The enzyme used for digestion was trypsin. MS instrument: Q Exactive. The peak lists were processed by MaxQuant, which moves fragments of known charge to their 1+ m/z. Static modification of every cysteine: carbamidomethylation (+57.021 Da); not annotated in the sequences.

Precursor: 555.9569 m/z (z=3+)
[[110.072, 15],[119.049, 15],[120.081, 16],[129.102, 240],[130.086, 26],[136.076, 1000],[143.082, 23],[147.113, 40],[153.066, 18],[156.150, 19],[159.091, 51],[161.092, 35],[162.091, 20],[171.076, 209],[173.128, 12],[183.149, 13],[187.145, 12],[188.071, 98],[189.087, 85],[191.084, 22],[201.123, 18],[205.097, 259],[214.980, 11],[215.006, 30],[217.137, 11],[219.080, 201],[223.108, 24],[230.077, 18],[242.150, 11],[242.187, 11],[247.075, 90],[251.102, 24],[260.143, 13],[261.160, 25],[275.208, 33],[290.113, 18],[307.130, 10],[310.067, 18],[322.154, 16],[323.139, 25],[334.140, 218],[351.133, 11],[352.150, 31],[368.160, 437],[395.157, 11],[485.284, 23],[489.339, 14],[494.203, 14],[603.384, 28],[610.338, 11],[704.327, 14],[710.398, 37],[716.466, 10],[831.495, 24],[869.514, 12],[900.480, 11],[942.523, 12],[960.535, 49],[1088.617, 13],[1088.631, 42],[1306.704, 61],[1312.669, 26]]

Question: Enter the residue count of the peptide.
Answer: The peptide has 14 residues.

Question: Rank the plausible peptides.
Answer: DMLSMKEDINTLKK
Probability: 0.99

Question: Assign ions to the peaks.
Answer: 147.113 = y1 | 275.208 = y2 | 489.339 = y4 | 603.384 = y5 | 716.466 = y6 | 831.495 = y7 | 960.535 = y8 | 1088.631 = y9 | 610.338 = y10++ | 1306.704 = y11 | 710.398 = y12++ | 247.075 = b2 | 129.102 = y1-H2O | 130.086 = y1-NH3 | 942.523 = y8-H2O | 219.080 = a2

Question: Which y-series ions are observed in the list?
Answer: y1, y2, y4, y5, y6, y7, y8, y9, y10, y11 and y12.

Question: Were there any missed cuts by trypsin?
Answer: 2 missed, following K6 and K13.

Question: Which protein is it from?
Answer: Coiled-coil domain-containing protein 54 (Ccdc54, Q9DAL3), residues 125 to 138.